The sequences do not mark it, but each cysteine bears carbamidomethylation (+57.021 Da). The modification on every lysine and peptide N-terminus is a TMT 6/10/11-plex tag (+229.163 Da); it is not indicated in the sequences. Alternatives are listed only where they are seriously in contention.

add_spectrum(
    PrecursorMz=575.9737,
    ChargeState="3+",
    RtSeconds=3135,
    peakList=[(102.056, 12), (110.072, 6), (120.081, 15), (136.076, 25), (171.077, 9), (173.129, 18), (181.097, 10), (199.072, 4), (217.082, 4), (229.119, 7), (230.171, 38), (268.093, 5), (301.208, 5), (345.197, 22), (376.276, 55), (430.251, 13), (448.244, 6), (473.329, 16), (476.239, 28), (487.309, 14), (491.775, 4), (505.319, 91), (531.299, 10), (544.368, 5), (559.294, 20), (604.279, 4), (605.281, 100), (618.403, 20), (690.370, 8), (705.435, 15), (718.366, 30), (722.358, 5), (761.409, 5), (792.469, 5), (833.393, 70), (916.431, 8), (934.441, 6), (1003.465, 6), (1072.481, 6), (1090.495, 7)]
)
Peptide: DMELDTSSIEK
Estimated probability: 0.99
Modified residues: only the fixed ones
Monoisotopic mass: 1724.8908 Da
Precursor error: +4.9 ppm
Cleavages seen: 10 of 10
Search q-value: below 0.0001
Protein: Ryanodine receptor 1 (Ryr1, E9PZQ0)
Residues: 2944-2954
Observed mass: 1724.899 Da
Labelled peaks:
* 102.056 = imm(E)
* 199.072 = int(DT-H2O)
* 217.082 = int(DT)
* 229.119 = int(LD)
* 230.171 = tag ion
* 345.197 = b(1)
* 376.276 = y(1)
* 448.244 = a(2)
* 476.239 = b(2)
* 487.309 = y(2)-H2O
* 505.319 = y(2)
* 605.281 = b(3)
* 618.403 = y(3)
* 690.370 = a(4)
* 705.435 = y(4)
* 718.366 = b(4)
* 792.469 = y(5)
* 833.393 = b(5)
* 916.431 = b(6)-H2O
* 934.441 = b(6)
* 1003.465 = b(7)-H2O
* 1090.495 = b(8)-H2O

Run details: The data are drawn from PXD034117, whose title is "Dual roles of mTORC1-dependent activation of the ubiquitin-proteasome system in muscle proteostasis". The sample was taken from Mus musculus. Proteomics of mouse muscle with chronic mTORC1 stimulation through muscle-specific Tsc1 deletion, with or without PKB/Akt stimulation, compared with controls. The study tests how mTORC1 drives ubiquitin-proteasome system stimulation and muscle atrophy. Recorded for this sample: material: skeletal muscle. Digestion enzyme: trypsin. The instrument was Q Exactive HF.